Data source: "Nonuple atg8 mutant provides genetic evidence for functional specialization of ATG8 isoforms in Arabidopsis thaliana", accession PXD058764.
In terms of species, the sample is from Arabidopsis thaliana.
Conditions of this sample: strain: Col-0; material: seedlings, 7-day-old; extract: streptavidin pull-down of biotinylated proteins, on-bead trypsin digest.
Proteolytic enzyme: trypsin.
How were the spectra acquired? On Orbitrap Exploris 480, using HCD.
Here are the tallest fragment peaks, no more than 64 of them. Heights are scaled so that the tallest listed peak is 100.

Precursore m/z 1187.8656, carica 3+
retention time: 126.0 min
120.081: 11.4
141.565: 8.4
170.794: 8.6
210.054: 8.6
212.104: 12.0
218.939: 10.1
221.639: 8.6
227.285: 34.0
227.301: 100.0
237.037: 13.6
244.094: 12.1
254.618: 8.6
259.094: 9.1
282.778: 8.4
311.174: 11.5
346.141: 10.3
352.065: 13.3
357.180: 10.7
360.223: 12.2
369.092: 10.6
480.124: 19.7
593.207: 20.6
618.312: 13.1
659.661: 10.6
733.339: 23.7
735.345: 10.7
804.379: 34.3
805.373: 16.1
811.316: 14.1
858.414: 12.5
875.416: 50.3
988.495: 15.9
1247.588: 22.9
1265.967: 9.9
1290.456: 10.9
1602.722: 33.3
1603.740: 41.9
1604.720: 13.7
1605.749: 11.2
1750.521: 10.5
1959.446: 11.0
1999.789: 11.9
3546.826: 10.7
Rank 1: SC(mmts)DQIAFNPNVFTDFTLGGNQEEIAADEENVK - 0.90
Elemental formula: C152H229N39O56S2 | Monoisotopic mass: 3560.5712 Da | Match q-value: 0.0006
Fragment annotation:
120.081: 11.4 F immonium
141.565: 8.4 unassigned
170.794: 8.6 unassigned
210.054: 8.6 unassigned
212.104: 12.0 unassigned
218.939: 10.1 unassigned
221.639: 8.6 unassigned
227.285: 34.0 unassigned
227.301: 100.0 unassigned
237.037: 13.6 b2
244.094: 12.1 unassigned
254.618: 8.6 unassigned
259.094: 9.1 unassigned
282.778: 8.4 unassigned
311.174: 11.5 PNV internal
346.141: 10.3 unassigned
352.065: 13.3 b3
357.180: 10.7 DQI internal
360.223: 12.2 y3
369.092: 10.6 unassigned
480.124: 19.7 b4
593.207: 20.6 b5
618.312: 13.1 y5
659.661: 10.6 unassigned
733.339: 23.7 y6
735.345: 10.7 unassigned
804.379: 34.3 y7
805.373: 16.1 unassigned
811.316: 14.1 b7
858.414: 12.5 y16++
875.416: 50.3 y8
988.495: 15.9 y9
1247.588: 22.9 unassigned
1265.967: 9.9 unassigned
1290.456: 10.9 unassigned
1602.722: 33.3 y15
1603.740: 41.9 unassigned
1604.720: 13.7 unassigned
1605.749: 11.2 y29++
1750.521: 10.5 unassigned
1959.446: 11.0 unassigned
1999.789: 11.9 unassigned
3546.826: 10.7 unassigned